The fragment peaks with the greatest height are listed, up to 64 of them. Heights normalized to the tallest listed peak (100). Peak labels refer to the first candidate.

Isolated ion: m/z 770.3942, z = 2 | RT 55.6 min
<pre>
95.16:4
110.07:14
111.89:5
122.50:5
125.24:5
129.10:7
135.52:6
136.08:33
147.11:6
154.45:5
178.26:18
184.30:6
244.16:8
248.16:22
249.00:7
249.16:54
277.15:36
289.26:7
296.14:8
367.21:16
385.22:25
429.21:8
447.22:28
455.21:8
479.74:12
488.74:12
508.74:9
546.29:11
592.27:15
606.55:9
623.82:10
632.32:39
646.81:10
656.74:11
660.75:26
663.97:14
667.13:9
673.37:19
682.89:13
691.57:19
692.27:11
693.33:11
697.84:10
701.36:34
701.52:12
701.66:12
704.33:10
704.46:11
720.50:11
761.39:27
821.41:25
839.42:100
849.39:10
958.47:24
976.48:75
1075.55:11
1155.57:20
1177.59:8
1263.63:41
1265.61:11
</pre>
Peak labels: 110.07 is H immonium, 129.10 is y1-H2O, 136.08 is Y immonium, 147.11 is y1, 248.16 is y2, 249.16 is a2, 277.15 is b2, 367.21 is y3-H2O, 385.22 is y3, 447.22 is b4-H2O, 455.21 is PEID internal, 479.74 is y8-H2O^2, 488.74 is y8^2, 546.29 is b5-H2O, 592.27 is PEIDH internal, 632.32 is y11^2, 646.81 is b11^2, 673.37 is a6, 701.36 is b6, 761.39 is parent-H2O^2, 821.41 is y7-H2O, 839.42 is y7, 958.47 is y8-H2O, 976.48 is y8, 1075.55 is y9, 1155.57 is b10, 1263.63 is y11
Putative IDs:
1. YISTVHPEIDHTK, probability 99%
Modifications: none
Chemical formula: C69H106N18O22
Monoisotopic mass: 1538.7729 Da
Error: +0.6 ppm
Observed mass: 1538.774 Da
Order not fixed by the main ion series: Y1-I2, S3-T4, P7-D10

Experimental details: Recorded for this sample: organism: Saccharomyces cerevisiae. The proteins had been digested by trypsin. Precursor fragmentation: HCD.